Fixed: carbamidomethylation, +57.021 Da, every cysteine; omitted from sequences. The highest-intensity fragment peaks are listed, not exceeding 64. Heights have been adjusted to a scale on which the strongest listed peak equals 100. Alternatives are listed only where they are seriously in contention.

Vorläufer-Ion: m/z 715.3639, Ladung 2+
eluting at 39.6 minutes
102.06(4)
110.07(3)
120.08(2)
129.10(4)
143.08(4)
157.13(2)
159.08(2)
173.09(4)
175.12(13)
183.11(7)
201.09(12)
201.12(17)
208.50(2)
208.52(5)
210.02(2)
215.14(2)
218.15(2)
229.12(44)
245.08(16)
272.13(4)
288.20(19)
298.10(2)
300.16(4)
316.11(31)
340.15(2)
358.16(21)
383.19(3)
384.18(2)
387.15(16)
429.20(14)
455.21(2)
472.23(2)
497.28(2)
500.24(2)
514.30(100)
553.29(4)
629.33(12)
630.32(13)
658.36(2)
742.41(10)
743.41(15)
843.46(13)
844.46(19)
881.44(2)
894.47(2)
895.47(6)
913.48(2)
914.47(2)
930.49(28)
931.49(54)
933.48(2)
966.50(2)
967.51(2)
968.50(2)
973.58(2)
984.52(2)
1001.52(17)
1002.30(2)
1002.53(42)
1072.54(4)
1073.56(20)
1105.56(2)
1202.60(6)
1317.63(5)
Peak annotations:
y1 175.12
y2 288.20
y4 514.30
y5 629.33
y6 742.41
y7 843.46
y8 930.49
y9 1001.52
b2 229.12
b3 358.16
b4 429.20
b5 500.24
y4-NH3 497.28
b3-H2O 340.15
a2 201.12
internal AA 143.08
internal AS 159.08
internal EA-CO 173.09
internal EA 201.09
internal TL 215.14
internal DE 245.08
internal EAA 272.13
internal DEA-H2O 298.10
internal DEA 316.11
internal DEAA 387.15
internal LDPE 455.21
Imm-E 102.06
Best hit: LDEAASTLDPELR
Match confidence: 0.99
Mods: none
Calculated monoisotopic mass: 1428.7096 Da
Explained intensity: 62%
Bonds covered: 10 of 12
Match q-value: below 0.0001
Organism: Amycolatopsis mediterranei
Measured neutral mass: 1428.713 Da

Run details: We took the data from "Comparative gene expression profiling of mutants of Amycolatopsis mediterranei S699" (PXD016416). Taxonomy: Amycolatopsis mediterranei S699. Recorded for this sample: material: cells. Digestion protease: trypsin. Instrument of acquisition: Q Exactive.